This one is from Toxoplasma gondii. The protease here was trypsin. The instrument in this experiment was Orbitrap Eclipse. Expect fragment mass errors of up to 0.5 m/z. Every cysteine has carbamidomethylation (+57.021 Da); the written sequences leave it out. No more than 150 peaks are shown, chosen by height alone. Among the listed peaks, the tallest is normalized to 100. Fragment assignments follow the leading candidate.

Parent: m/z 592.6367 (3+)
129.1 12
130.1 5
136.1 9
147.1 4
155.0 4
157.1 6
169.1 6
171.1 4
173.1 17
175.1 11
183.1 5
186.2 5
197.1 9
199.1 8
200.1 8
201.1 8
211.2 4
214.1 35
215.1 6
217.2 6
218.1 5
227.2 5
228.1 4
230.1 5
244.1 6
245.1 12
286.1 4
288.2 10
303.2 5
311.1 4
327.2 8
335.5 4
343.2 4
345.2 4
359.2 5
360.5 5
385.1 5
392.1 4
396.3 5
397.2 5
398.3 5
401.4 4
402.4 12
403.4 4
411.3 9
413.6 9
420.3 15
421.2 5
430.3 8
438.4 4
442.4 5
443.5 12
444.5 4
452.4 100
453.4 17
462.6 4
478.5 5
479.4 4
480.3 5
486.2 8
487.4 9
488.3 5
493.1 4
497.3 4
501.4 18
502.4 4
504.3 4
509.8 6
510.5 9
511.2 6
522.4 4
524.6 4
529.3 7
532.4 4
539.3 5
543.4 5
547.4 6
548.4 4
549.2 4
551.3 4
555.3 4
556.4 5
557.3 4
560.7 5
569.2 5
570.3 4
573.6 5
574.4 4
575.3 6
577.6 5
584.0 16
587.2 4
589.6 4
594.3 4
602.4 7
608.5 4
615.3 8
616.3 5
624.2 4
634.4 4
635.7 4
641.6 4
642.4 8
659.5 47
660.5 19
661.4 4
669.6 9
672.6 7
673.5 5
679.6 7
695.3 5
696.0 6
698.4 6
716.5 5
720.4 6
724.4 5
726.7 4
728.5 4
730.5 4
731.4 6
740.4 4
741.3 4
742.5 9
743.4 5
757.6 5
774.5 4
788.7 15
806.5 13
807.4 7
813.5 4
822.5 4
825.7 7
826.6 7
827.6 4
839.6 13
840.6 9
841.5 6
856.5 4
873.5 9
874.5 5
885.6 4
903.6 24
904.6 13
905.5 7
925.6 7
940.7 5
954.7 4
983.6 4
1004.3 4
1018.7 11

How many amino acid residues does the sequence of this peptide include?
A total of 17 residues.

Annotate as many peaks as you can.
- 175.1: y1
- 303.2: y2
- 402.4: y3
- 501.4: y4
- 602.4: y5
- 659.5: y6
- 806.5: y7
- 903.6: y8
- 452.4: y8^2
- 1018.7: y9
- 214.1: b2
- 327.2: b3
- 873.5: b9
- 443.5: y8-H2O^2
- 197.1: b2-NH3
- 669.6: b7-H2O
- 487.4: a5
- 403.4: y3 M+1
- 502.4: y4 M+1
- 660.5: y6 M+1
- 807.4: y7 M+1
- 874.5: b9 M+1
- 904.6: y8 M+1

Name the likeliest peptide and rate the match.
VNLSTATADPM(ox)GTVVQR - 99%

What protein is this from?
Uncharacterized protein (TGME49_231410, A0A125YYF7), residues 441 to 457.

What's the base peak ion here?
The peak at m/z 452.4 is y8^2: the last 8 residues (PMGTVVQR), charge 2+.